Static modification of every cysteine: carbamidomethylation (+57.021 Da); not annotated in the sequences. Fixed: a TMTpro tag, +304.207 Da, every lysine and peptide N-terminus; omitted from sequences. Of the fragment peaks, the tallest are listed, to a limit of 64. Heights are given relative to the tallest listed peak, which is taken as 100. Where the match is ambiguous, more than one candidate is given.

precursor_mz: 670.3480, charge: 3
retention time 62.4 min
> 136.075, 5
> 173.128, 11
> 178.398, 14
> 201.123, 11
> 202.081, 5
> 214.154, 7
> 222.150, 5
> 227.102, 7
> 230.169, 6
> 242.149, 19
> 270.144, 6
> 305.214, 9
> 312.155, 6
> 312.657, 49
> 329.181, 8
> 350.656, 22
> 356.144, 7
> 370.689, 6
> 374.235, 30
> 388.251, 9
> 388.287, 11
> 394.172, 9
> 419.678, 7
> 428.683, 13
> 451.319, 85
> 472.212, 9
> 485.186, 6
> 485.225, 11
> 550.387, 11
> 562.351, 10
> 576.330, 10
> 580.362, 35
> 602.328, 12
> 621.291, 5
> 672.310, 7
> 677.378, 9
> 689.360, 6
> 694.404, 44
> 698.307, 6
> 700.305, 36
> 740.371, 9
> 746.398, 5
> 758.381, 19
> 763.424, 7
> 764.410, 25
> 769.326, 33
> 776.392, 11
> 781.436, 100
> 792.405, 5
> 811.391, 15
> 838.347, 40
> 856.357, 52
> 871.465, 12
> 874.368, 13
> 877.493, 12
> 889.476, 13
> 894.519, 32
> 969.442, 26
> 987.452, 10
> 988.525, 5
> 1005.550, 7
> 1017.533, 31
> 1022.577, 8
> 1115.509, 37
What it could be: {"S[Phospho]PMSSLQISNEK": "almost certain, 99%"}
PTMs: phosphorylation on S1
Chemical formula: C70[13C]14H144N17[15N]4O30PS
Mass error: +1.2 ppm
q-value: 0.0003
Source protein: Death domain-associated protein 6 (DAXX, Q9UER7)
Protein positions: 495-506
Marked peaks: 173.128: internal-SL-CO | 201.123: internal-SL | 202.081: internal-SN | 214.154: internal-LQ-CO | 242.149: internal-LQ | 305.214: whole tag | 329.181: internal-SLQ | 451.319: y1+ | 472.212: b1+ | 562.351: y2-H2O+ | 580.362: y2+ | 602.328: b3-H3PO4+ | 672.310: a3+ | 677.378: y3-NH3+ | 689.360: b4-H3PO4+ | 694.404: y3+ | 700.305: b3+ | 763.424: y4-H2O+ | 764.410: y4-NH3+ | 769.326: b4-H2O+ | 776.392: b5-H3PO4+ | 781.436: y4+ | 856.357: b5-H2O+ | 874.368: b5+ | 877.493: y5-NH3+ | 889.476: b6-H3PO4+ | 894.519: y5+ | 969.442: b6-H2O+ | 987.452: b6+ | 1005.550: y6-NH3+ | 1017.533: b7-H3PO4+ | 1022.577: y6+ | 1115.509: b7+

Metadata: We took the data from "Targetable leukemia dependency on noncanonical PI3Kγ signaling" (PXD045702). The sample was sourced from Homo sapiens. Experimental condition: extract: phosphopeptide enrichment (Fe-NTA). Cleavage enzyme: trypsin. These are HCD spectra acquired on Orbitrap Fusion Lumos.